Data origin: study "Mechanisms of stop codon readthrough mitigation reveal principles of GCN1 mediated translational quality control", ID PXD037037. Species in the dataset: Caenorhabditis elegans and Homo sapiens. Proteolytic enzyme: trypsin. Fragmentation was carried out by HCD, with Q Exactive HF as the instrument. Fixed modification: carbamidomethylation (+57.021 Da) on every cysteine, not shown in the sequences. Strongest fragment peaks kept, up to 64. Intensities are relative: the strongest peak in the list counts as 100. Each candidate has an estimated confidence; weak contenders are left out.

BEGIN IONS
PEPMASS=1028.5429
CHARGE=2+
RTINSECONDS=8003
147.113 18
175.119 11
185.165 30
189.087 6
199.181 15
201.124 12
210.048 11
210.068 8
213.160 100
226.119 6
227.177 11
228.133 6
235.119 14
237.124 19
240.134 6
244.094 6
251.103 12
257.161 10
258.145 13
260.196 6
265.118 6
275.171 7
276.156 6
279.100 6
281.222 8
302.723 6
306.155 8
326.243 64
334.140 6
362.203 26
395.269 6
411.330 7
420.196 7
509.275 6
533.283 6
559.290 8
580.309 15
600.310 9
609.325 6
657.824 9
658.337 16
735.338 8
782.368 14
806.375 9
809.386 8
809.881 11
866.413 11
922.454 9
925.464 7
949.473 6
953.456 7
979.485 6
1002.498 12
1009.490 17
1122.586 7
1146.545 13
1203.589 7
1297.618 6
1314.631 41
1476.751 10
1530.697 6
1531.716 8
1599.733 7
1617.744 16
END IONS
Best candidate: VLLISTDPAHNISDAFSQK - 0.99
Mods: none; Molecular formula: C91H146N24O30; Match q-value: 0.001; Stretches of unproven order: V1-L2, T6-D7, P8-A9, N11-I12, S13-D14
Peak identities: y1 (147.113); a2 (185.165); internal ST (189.087); internal LL-CO (199.181); internal IS (201.124); b2 (213.160); internal LL (227.177); internal NI (228.133); y2-H2O (257.161); y2-NH3 (258.145); y2 (275.171); internal PAH (306.155); b3 (326.243); internal DAF (334.140); y3 (362.203); internal PAHN (420.196); y4 (509.275); internal PAHNI (533.283); y5 (580.309); y12^2 (657.824); y7 (782.368); y15^2 (809.386); y15^2 M+1 (809.881); y17^2 (922.454); y9 (1009.490); y10 (1146.545); y12-NH3 (1297.618); y12 (1314.631); b14 (1476.751); y14 (1530.697); y15-H2O (1599.733); y15 (1617.744)